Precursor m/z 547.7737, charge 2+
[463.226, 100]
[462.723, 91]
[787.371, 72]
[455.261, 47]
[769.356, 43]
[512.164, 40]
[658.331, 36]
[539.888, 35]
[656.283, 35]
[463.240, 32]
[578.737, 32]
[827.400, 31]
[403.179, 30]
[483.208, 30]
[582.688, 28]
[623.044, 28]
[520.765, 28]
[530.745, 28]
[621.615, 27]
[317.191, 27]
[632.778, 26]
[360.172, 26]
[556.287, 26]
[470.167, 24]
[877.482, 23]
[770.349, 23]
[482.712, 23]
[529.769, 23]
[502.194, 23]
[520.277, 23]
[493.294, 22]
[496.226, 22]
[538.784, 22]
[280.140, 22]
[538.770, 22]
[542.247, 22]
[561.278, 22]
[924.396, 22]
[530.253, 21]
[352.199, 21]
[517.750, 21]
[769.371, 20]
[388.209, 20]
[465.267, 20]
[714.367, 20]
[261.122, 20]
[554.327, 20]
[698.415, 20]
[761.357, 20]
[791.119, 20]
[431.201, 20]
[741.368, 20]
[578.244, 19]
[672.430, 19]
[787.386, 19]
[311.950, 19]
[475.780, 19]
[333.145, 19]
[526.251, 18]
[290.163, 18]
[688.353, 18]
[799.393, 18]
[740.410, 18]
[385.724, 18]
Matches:
1) AVHEFQNLH 90%
Modified residues: none; Molecular formula: C49H71N15O14; Monoisotopic mass: 1093.5305 Da; Bond coverage: 3 of 8; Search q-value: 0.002; Order taken from the database: A1-V2, F5-H9
Peak assignments: 463.226: y7^2 13C | 462.723: y7^2 | 787.371: y6 | 769.356: y6-H2O | 658.331: y5 | 770.349: y6-NH3 | 538.770: precursor-H2O^2 | 290.163: b3-H2O

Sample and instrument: The sample was prepared from Mus musculus. The analysis was done without digesting the sample with a protease. Tandem mass spectra were obtained on timsTOF HT.